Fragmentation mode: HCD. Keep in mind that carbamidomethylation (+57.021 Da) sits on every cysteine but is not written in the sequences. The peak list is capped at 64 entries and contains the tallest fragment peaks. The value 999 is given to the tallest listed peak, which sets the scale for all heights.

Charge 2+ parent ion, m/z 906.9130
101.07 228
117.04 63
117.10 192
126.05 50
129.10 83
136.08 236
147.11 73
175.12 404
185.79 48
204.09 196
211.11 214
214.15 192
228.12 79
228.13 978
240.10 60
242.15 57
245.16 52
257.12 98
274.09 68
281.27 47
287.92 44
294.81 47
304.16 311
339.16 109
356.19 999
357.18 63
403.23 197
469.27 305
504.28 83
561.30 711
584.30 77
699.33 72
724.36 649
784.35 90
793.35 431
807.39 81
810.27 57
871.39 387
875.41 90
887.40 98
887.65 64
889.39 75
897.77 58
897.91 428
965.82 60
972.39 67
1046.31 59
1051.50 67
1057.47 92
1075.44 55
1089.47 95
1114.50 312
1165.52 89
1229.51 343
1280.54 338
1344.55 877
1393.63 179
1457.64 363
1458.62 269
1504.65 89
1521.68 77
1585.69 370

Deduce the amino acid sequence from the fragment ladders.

With m/z 906.9130 and charge 2+, the precursor has a neutral mass of 1811.811 Da.

From a start of water plus a proton (19.018), the y ions read from the C-terminal end:
y1 175.12: +156.10 = R
y2 304.16: +129.04 = E
y3 403.23: +99.07 = V
y4 504.28: +101.05 = T
y5 561.30: +57.02 = G
y6 724.36: +163.06 = Y
y7 871.39: +147.03 = M(+15.99)
y8 1057.47: +186.08 = W
y9 1114.50: +57.03 = G
y10 1229.51: +115.01 = D
y11 1344.55: +115.04 = D
y12 1457.64: +113.09 = L/I
y13 1585.69: +128.05 = Q
Beyond the last y ion, up to the whole peptide (MH+): 227.13 = a gap, perhaps A + R, or L/I + N, or Q + V

We read the b series from the N-terminus, starting from a proton (1.007):
b2 228.13: +227.12 = a gap, perhaps A + R, or L/I + N, or Q + V
b3 356.19: +128.06 = Q
b4 469.27: +113.08 = L/I
b5 584.30: +115.03 = D
b6 699.33: +115.03 = D
b? 1089.47: +390.14 = residues not identified by this step

Putting the steps together: [227.12]QLDDGWM(+15.99)YGTVER. This is not a full sequence. L is written for L/I.

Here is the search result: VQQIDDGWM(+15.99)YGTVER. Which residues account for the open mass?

227.12 Da is VQ, whose residues add up to 227.127.
Peptide mass: 1811.815 Da (calculated).

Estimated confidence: 0.99
Identified fragments:
Imm-Q 101.07
Imm-Y 136.08
y1 175.12
b2-NH3 211.11
int. QI-CO 214.15
b2 228.13
int. QI 242.15
int. QQ 257.12
y2 304.16
b3-NH3 339.16
b3 356.19
int. QID 357.18
y3 403.23
b4 469.27
y4 504.28
y5 561.30
b5 584.30
b6 699.33
y6 724.36
y13-H2O 2+ 784.35
y13 2+ 793.35
y7-CH4SO 807.39
y7 871.39
prec-H2O 2+ 897.91
y8 1057.47
b9 1089.47
y9 1114.50
y10-CH4SO 1165.52
y10 1229.51
y11 1344.55
y12-CH4SO 1393.63
y12 1457.64
y13-CH4SO 1521.68
y13 1585.69